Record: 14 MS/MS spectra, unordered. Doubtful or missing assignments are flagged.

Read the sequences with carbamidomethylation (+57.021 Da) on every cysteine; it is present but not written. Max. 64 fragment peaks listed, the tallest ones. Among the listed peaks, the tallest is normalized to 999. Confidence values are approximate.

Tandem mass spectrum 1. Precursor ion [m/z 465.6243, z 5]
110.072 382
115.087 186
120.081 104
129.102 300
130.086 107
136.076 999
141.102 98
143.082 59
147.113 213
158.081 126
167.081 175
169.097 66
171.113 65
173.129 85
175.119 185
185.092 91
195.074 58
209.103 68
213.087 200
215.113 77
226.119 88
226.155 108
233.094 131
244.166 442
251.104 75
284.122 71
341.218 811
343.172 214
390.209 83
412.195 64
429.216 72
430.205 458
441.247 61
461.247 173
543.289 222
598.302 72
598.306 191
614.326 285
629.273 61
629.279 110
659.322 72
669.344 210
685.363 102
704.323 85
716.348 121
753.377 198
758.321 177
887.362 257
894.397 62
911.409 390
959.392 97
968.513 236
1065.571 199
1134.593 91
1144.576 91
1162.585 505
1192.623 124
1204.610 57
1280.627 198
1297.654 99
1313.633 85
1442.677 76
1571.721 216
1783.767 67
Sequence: RADSLAAPAHAHDEEPDAEPPK, 99%
Chemical formula: C98H150N30O36
Interpreted peaks:
* 147.113 = y1 +K
* 244.166 = y2 +P
* 341.218 = y3 +P
* 171.113 = y3^2+
* 753.377 = y7
* 343.172 = b3 +RAD
* 430.205 = b4 +S
* 543.289 = b5 +L
* 614.326 = b6 +A
* 685.363 = b7 +A
* 1313.633 = b13
* 1442.677 = b14 +E
* 1571.721 = b15 +E
* 129.102 = y1-H2O
* 130.086 = y1-NH3
* 226.155 = y2-H2O
* 412.195 = b4-H2O
* 284.122 = internal PDA
* 629.279 = internal PAHAHD
* 110.072 = H immonium

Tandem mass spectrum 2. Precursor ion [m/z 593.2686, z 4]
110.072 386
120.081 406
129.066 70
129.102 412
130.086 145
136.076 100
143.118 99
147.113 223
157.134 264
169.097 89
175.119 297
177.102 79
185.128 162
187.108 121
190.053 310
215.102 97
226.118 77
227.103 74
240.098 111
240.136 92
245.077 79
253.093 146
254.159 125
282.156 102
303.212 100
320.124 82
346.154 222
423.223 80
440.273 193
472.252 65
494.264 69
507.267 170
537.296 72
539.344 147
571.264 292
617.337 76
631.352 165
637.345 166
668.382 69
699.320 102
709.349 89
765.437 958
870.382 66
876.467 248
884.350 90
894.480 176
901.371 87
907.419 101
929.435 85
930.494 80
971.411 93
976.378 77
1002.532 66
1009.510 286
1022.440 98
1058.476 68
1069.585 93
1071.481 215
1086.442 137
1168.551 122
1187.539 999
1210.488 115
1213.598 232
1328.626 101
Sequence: (ac)-M(ox)RPQQNGGDDGFDEPEVHRK, 99%
Chemical formula: C97H148N32O36S
Interpreted peaks:
* 147.113 = y1 +K
* 303.212 = y2 +R
* 440.273 = y3 +H
* 539.344 = y4 +V
* 668.382 = y5 +E
* 765.437 = y6 +P
* 894.480 = y7 +E
* 1009.510 = y8 +D
* 1213.598 = y10 +GF
* 1328.626 = y11 +D
* 190.053 = b1 +(ac)-M(ox)
* 346.154 = b2 +R
* 571.264 = b4 +PQ
* 699.320 = b5 +Q
* 870.382 = b7 +NG
* 129.102 = y1-H2O
* 130.086 = y1-NH3
* 876.467 = y7-H2O
* 282.156 = b2-CH4SO
* 507.267 = b4-CH4SO
* 226.118 = internal PQ
* 227.103 = internal EP
* 245.077 = internal DE
* 254.159 = internal RP
* 320.124 = internal DGF
* 110.072 = H immonium
* 120.081 = F immonium

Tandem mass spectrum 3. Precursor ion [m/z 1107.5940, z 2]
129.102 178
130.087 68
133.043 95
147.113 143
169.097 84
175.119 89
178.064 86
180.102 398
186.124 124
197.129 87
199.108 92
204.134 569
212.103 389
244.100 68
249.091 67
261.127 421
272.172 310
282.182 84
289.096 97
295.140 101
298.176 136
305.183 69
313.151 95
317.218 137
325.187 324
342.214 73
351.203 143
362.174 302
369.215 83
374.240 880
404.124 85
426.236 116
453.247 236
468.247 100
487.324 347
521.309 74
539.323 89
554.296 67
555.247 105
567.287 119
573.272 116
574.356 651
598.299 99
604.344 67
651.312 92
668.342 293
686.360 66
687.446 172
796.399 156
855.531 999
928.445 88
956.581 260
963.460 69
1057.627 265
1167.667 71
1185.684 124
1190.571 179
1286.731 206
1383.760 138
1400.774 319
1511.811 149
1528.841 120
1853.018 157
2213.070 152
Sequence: IM(ox)TPNLQNTQTTPALSIGIGK, 99%
Chemical formula: C95H164N26O32S
Interpreted peaks:
* 147.113 = y1 +K
* 204.134 = y2 +G
* 317.218 = y3 +I
* 374.240 = y4 +G
* 487.324 = y5 +I
* 574.356 = y6 +S
* 687.446 = y7 +L
* 855.531 = y9 +PA
* 956.581 = y10 +T
* 1057.627 = y11 +T
* 1185.684 = y12 +Q
* 1286.731 = y13 +T
* 1400.774 = y14 +N
* 1528.841 = y15 +Q
* 1853.018 = y18 +PNL
* 261.127 = b2 +IM(ox)
* 362.174 = b3 +T
* 573.272 = b5 +PN
* 686.360 = b6 +L
* 129.102 = y1-H2O
* 130.087 = y1-NH3
* 186.124 = y2-H2O
* 1167.667 = y12-H2O
* 1383.760 = y14-NH3
* 1511.811 = y15-NH3
* 197.129 = b2-CH4SO
* 298.176 = b3-CH4SO
* 668.342 = b6-H2O
* 796.399 = b7-H2O
* 169.097 = internal PA
* 199.108 = internal TP
* 212.103 = internal PN
* 249.091 = internal M(ox)T
* 282.182 = internal PAL
* 295.140 = internal TPN-H2O
* 313.151 = internal TPN
* 325.187 = internal PNL
* 369.215 = internal PALS
* 426.236 = internal TPNL
* 453.247 = internal PNLQ
* 539.323 = internal PALSIG
* 567.287 = internal PNLQN

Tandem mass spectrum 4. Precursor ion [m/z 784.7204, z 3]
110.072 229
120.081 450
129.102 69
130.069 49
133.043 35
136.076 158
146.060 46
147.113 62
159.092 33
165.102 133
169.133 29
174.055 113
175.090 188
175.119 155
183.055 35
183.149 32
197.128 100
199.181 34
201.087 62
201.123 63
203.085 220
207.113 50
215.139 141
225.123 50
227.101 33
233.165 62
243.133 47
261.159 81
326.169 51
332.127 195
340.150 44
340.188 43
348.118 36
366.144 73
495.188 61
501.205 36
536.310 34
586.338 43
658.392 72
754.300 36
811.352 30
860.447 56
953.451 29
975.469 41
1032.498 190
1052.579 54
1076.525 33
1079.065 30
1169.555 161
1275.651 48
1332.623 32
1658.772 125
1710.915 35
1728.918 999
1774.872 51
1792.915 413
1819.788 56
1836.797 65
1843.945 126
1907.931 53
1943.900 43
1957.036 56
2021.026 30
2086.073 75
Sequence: MAEIDPVTRPFQIANM(ox)EFAR, 90%
Chemical formula: C103H162N28O31S2
Interpreted peaks:
* 175.119 = y1 +R
* 1792.915 = y15
* 1907.931 = y16 +D
* 2021.026 = y17 +I
* 203.085 = b2 +MA
* 332.127 = b3 +E
* 1275.651 = y11-CH4SO
* 1728.918 = y15-CH4SO
* 1843.945 = y16-CH4SO
* 1957.036 = y17-CH4SO
* 2086.073 = y18-CH4SO
* 175.090 = a2
* 326.169 = internal IDP
* 495.188 = internal M(ox)EFA
* 120.081 = F immonium

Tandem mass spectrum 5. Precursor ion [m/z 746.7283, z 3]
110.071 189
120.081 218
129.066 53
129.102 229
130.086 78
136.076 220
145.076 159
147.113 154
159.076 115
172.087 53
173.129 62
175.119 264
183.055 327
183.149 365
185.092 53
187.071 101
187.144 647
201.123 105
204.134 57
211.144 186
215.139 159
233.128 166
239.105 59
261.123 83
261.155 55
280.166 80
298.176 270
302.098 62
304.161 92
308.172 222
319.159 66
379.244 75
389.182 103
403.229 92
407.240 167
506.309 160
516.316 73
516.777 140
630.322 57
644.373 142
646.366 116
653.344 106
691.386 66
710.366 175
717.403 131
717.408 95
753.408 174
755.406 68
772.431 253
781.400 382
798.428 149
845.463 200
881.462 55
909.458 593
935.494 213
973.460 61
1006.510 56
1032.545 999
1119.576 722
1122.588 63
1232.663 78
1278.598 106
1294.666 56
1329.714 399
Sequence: LGHVVM(ox)GAQPLSPYQQLVER, 99%
Chemical formula: C99H160N28O29S
Interpreted peaks:
* 175.119 = y1 +R
* 304.161 = y2 +E
* 403.229 = y3 +V
* 516.316 = y4 +L
* 644.373 = y5 +Q
* 772.431 = y6 +Q
* 935.494 = y7 +Y
* 1032.545 = y8 +P
* 516.777 = y8^2+
* 1232.663 = y10 +LS
* 1329.714 = y11 +P
* 308.172 = b3 +LGH
* 407.240 = b4 +V
* 506.309 = b5 +V
* 653.344 = b6 +M(ox)
* 710.366 = b7 +G
* 781.400 = b8 +A
* 909.458 = b9 +Q
* 1006.510 = b10 +P
* 755.406 = y6-NH3
* 646.366 = b7-CH4SO
* 717.403 = b8-CH4SO
* 845.463 = b9-CH4SO
* 379.244 = a4
* 753.408 = a8
* 881.462 = a9
* 129.066 = internal GA
* 173.129 = internal LS-CO
* 183.149 = internal PL-CO
* 185.092 = internal SP
* 201.123 = internal LS
* 211.144 = internal PL
* 233.128 = internal PY-CO
* 261.123 = internal PY
* 280.166 = internal PLS-H2O
* 298.176 = internal PLS
* 389.182 = internal PYQ
* 630.322 = internal PYQQL
* 110.071 = H immonium
* 136.076 = Y immonium

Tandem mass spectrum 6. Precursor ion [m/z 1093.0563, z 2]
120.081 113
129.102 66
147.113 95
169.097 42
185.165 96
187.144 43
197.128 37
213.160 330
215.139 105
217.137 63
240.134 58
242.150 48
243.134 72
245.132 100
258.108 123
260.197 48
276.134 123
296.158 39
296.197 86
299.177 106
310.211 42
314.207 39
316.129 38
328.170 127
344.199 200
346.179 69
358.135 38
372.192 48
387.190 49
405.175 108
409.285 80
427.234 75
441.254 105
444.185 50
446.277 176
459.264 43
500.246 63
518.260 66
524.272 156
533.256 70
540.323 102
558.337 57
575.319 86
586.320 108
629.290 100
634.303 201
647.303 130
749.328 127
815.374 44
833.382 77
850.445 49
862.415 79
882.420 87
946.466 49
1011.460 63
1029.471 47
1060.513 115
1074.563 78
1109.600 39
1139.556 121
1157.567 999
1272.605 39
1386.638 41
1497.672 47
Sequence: VLMLTLQNDPPTLDTGAEEK, 99%
Chemical formula: C94H157N23O34S
Interpreted peaks:
* 147.113 = y1 +K
* 533.256 = y5
* 634.303 = y6 +T
* 749.328 = y7 +D
* 862.415 = y8 +L
* 1060.513 = y10 +PT
* 1157.567 = y11 +P
* 1272.605 = y12 +D
* 1386.638 = y13 +N
* 213.160 = b2 +VL
* 344.199 = b3 +M
* 558.337 = b5 +LT
* 129.102 = y1-H2O
* 387.190 = y3-H2O
* 1139.556 = y11-H2O
* 1497.672 = y14-NH3
* 540.323 = b5-H2O
* 185.165 = a2
* 187.144 = internal LT-CO
* 197.128 = internal LT-H2O
* 215.139 = internal LT
* 217.137 = internal LM-CO
* 242.150 = internal LQ
* 245.132 = internal LM
* 258.108 = internal GAE
* 296.158 = internal PPT
* 328.170 = internal MLT-H2O
* 346.179 = internal MLT
* 358.135 = internal QND
* 459.264 = internal LMLT
* 524.272 = internal PPTLD

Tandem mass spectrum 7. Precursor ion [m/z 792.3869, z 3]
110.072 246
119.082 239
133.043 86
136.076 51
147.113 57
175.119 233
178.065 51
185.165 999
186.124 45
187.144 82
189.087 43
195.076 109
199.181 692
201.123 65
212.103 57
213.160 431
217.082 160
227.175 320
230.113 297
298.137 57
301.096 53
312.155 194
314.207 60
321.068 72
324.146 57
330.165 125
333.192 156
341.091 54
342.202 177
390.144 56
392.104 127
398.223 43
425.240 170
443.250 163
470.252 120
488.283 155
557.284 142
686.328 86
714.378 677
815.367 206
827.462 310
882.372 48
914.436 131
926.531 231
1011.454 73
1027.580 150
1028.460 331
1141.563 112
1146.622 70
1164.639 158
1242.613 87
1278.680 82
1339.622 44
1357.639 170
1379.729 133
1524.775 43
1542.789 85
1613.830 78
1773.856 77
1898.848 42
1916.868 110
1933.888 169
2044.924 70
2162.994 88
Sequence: LVTQCCAYTNHTVLPEALER, 99%
Chemical formula: C101H163N29O33S2
Interpreted peaks:
* 175.119 = y1 +R
* 488.283 = y4 +ALE
* 714.378 = y6 +PE
* 827.462 = y7 +L
* 926.531 = y8 +V
* 1027.580 = y9 +T
* 1164.639 = y10 +H
* 1278.680 = y11 +N
* 1379.729 = y12 +T
* 1542.789 = y13 +Y
* 1613.830 = y14 +A
* 1773.856 = y15 +C
* 1933.888 = y16 +C
* 2162.994 = y18 +TQ
* 213.160 = b2 +LV
* 314.207 = b3 +T
* 1146.622 = y10-H2O
* 1524.775 = y13-H2O
* 1916.868 = y16-NH3
* 2044.924 = y17-NH3
* 425.240 = b4-NH3
* 185.165 = a2
* 201.123 = internal VT
* 212.103 = internal TQ-H2O
* 230.113 = internal TQ
* 321.068 = internal CC
* 390.144 = internal TQC
* 392.104 = internal CCA
* 110.072 = H immonium
* 133.043 = C(cam) immonium
* 136.076 = Y immonium

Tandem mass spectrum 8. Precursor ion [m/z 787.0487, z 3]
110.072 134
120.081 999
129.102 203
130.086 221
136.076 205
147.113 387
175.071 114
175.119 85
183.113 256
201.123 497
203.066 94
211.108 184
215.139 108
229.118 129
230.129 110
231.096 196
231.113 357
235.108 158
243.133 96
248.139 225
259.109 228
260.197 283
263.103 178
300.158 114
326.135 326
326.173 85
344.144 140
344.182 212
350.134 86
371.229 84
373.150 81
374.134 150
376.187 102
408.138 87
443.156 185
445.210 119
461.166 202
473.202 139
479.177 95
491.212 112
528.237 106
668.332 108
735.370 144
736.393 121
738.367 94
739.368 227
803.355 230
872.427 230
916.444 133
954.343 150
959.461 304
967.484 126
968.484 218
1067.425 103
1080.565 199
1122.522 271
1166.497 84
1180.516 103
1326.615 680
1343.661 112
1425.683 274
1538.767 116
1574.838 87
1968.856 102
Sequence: QFDSLTELVGFYSHCSDLLK, 90%
Chemical formula: C106H159N25O34S
Interpreted peaks:
* 147.113 = y1 +K
* 260.197 = y2 +L
* 735.370 = y6
* 872.427 = y7 +H
* 959.461 = y8 +S
* 1122.522 = y9 +Y
* 1326.615 = y11 +GF
* 1425.683 = y12 +V
* 1538.767 = y13 +L
* 129.102 = y1-H2O
* 130.086 = y1-NH3
* 259.109 = b2-NH3
* 373.150 = b3-H2O
* 374.134 = b3-NH3
* 461.166 = b4-NH3
* 803.355 = b7-H2O
* 916.444 = b8-H2O
* 1968.856 = b17-H2O
* 248.139 = a2
* 175.071 = internal DS-CO
* 183.113 = internal SL-H2O
* 201.123 = internal SL
* 203.066 = internal DS
* 215.139 = internal LT
* 229.118 = internal DL
* 231.096 = internal TE
* 235.108 = internal FD-CO
* 243.133 = internal EL
* 263.103 = internal FD
* 326.173 = internal LTE-H2O
* 344.182 = internal LTE
* 350.134 = internal FDS
* 110.072 = H immonium
* 120.081 = F immonium
* 136.076 = Y immonium

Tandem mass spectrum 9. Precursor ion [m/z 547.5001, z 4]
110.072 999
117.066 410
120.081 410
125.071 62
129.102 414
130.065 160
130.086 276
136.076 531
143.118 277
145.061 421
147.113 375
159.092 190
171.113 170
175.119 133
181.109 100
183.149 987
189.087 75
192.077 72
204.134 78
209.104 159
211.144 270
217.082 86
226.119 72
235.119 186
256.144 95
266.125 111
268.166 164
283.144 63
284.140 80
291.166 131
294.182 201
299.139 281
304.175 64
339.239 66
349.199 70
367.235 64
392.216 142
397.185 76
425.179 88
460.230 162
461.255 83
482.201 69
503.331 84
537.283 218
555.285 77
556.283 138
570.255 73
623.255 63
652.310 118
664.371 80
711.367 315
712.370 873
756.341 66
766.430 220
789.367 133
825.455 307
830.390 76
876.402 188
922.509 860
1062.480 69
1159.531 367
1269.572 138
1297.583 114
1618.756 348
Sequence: no reliable match

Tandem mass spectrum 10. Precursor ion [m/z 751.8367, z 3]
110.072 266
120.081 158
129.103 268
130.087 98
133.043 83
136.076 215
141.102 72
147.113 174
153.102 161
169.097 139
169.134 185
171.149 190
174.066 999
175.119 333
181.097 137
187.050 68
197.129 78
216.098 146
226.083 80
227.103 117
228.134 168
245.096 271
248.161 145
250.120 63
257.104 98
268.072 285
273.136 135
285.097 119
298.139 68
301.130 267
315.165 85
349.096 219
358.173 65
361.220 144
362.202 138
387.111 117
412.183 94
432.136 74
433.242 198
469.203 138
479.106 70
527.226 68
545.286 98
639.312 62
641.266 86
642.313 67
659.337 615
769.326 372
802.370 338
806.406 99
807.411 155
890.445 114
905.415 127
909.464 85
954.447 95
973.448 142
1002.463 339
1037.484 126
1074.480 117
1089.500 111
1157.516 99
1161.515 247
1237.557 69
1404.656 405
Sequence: unassigned

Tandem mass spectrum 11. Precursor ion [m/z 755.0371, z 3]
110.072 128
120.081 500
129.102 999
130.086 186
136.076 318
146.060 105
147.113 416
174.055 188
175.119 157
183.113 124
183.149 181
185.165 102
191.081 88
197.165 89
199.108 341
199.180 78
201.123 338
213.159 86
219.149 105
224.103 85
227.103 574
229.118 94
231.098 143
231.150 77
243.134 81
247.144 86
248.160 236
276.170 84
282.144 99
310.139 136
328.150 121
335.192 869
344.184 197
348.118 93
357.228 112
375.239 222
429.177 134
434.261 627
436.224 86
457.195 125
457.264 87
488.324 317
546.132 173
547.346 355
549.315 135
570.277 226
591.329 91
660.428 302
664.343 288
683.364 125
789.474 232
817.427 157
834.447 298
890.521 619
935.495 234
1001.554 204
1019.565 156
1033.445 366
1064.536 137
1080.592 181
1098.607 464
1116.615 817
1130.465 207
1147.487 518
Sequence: none found

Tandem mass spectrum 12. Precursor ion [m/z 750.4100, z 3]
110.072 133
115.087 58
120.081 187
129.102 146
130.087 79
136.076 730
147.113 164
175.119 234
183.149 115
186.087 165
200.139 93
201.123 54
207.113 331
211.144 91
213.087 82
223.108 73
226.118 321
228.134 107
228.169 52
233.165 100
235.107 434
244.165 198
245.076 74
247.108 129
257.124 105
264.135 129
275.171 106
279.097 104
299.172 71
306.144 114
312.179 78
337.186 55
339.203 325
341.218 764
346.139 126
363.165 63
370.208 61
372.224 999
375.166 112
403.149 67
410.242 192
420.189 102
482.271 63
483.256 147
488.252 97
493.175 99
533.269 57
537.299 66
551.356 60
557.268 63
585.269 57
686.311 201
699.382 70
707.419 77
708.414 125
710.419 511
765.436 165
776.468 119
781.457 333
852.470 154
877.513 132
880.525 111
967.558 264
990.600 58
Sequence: unassigned

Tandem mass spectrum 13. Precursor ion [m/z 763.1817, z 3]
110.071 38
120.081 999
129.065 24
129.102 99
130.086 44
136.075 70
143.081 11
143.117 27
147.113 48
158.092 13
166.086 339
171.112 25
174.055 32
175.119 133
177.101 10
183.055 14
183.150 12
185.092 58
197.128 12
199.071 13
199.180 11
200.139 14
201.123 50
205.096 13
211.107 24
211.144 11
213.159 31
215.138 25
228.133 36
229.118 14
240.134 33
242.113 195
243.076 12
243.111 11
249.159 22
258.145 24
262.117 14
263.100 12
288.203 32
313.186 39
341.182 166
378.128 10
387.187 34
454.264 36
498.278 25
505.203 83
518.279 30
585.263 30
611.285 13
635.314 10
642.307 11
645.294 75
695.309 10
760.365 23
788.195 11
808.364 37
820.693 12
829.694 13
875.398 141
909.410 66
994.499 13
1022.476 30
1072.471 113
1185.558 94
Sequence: unknown

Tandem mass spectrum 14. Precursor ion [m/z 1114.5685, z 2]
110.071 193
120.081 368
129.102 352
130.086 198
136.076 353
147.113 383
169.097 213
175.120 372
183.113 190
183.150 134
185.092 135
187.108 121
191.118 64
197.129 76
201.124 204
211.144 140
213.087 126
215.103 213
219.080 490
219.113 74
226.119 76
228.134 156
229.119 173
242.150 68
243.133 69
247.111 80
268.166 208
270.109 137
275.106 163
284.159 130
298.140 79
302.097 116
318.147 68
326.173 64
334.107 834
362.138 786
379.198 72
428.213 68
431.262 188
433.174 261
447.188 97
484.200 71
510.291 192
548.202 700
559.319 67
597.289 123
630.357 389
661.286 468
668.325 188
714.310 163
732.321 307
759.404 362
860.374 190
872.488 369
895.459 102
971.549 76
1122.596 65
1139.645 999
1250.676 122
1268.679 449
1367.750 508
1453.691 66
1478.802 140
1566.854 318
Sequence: unknown

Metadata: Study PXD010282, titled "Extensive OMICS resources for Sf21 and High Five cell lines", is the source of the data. The study's record names Spodoptera frugiperda and Trichoplusia ni. Digestion was done with trypsin. Charge deconvolution was applied to those fragments whose charge was readable.